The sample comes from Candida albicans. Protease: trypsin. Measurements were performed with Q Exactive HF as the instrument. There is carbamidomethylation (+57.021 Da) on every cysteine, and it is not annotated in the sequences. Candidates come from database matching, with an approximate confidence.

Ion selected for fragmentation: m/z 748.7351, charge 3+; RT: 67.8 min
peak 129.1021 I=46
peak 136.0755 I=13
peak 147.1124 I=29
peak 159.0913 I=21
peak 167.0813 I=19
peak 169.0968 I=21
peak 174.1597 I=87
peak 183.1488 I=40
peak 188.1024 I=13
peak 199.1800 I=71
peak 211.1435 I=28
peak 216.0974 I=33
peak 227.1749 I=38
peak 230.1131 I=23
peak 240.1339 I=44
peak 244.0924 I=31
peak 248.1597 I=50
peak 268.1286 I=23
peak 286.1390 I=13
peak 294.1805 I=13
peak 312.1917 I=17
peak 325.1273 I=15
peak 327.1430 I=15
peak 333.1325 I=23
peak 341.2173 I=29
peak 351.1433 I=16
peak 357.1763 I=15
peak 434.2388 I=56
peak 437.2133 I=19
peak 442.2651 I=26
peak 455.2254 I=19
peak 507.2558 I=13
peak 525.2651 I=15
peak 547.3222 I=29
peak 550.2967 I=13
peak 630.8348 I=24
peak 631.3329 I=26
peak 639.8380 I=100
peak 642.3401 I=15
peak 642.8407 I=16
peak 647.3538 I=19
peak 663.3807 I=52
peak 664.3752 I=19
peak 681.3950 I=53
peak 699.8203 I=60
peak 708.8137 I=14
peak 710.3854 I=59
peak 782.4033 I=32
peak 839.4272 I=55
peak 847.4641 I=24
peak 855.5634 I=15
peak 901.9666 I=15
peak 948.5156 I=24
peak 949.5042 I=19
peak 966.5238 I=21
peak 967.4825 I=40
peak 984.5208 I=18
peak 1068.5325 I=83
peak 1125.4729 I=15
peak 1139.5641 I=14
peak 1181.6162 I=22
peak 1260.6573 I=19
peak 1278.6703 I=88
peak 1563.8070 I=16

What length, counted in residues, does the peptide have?
A total of 20 residues.

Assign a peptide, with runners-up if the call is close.
1. LINTPAAPSTPLTQEYLWTK	almost certain, 99%

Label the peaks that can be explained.
129.1021 -> y1-18; 136.0755 -> immonium Y; 147.1124 -> y1; 159.0913 -> immonium W; 169.0968 -> PA internal; 183.1488 -> PL-28 internal; 188.1024 -> NT-28 internal; 199.1800 -> a2; 211.1435 -> PL internal; 216.0974 -> NT internal; 227.1749 -> b2; 230.1131 -> TQ internal; 240.1339 -> PAA internal; 248.1597 -> y2; 268.1286 -> PST-18 internal; 286.1390 -> PST internal; 294.1805 -> TPL-18 internal; 312.1917 -> TPL internal; 341.2173 -> b3; 357.1763 -> APST internal; 434.2388 -> y3; 442.2651 -> b4; 525.2651 -> PAAPST internal; 547.3222 -> y4; 630.8348 -> y10-18^2; 631.3329 -> y10-18^2 iso1; 639.8380 -> y10^2; 663.3807 -> b7-18; 681.3950 -> b7; 710.3854 -> y5; 782.4033 -> y13^2; 839.4272 -> y6; 847.4641 -> b9-18; 901.9666 -> y16^2; 948.5156 -> b10-18; 949.5042 -> b10-17; 966.5238 -> b10; 967.4825 -> y7; 1068.5325 -> y8; 1181.6162 -> y9; 1260.6573 -> y10-18; 1278.6703 -> y10; 1563.8070 -> y13